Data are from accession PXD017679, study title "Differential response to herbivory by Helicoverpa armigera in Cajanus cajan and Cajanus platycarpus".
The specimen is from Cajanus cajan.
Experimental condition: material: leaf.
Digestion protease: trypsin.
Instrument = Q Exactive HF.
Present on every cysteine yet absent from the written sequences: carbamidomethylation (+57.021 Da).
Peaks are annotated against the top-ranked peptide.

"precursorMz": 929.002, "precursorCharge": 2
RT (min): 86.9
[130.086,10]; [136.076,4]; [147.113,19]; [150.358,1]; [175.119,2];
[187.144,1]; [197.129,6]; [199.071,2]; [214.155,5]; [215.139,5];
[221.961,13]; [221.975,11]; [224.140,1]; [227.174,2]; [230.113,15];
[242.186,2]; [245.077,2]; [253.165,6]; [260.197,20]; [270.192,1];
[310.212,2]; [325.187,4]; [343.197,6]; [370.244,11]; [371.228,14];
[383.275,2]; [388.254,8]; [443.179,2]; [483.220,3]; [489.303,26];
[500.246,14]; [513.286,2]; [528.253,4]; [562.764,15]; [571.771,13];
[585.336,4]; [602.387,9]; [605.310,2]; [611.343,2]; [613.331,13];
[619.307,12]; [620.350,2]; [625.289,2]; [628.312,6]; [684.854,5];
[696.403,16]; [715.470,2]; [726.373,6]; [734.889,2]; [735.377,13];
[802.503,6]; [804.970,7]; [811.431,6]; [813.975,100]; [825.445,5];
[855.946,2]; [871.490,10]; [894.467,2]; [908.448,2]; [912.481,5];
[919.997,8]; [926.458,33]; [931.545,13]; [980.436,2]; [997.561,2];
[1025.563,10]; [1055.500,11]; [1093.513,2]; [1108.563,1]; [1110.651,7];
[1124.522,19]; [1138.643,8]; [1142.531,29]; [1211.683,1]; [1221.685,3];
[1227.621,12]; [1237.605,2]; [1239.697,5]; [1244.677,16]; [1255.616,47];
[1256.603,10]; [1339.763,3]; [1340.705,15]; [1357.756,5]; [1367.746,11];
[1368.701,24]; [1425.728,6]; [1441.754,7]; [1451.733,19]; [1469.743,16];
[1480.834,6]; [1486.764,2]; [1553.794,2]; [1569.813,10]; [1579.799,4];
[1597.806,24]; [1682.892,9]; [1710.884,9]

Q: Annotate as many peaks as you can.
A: y14^2 813.975 | b11 1255.616 | b8 926.458 | b10 1142.531 | y4 489.303 | b14 1597.806 | b12 1368.701 | y2 260.197 | y1 147.113 | b13-18 1451.733 | b10-18 1124.522 | y11 1244.677 | b13 1469.743 | a12 1340.705 | TQ internal 230.113 | b10-18^2 562.764 | y3-17 371.228 | b4 500.246 | b13^2 735.377 | y8 931.545 | b10^2 571.771 | b5 613.331 | a11 1227.621 | b11-18^2 619.307 | b9 1055.500 | y3-18 370.244 | y15^2 871.490 | y1-17 130.086 | a14 1569.813 | a15 1682.892 | y5 602.387 | b15 1710.884 | p-18^2 919.997 | y3 388.254 | y14-18^2 804.970 | a13 1441.754 | b7 811.431 | b13-18^2 726.373 | LT-18 internal 197.129 | b11^2 628.312 | y7 802.503 | LTQ internal 343.197 | y12 1357.756 | b12^2 684.854 | LT internal 215.139 | b14-18 1579.799 | LTQ-18 internal 325.187 | b9^2 528.253 | a5 585.336 | b4-17 483.220 | y2-18 242.186 | y6 715.470 | b15^2 855.946 | PTDE internal 443.179 | DE internal 245.077 | b11-18 1237.605 | LRL internal 383.275 | b8-18 908.448 | LL internal 227.174 | LT-28 internal 187.144 | LR internal 270.192

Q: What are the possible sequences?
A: DDLRLPTDESLLTQIK
Estimated confidence: very high
Could also be: none

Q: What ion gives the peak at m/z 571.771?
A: m/z 571.771: b10^2, the first 10 residues (DDLRLPTDES), charge 2+.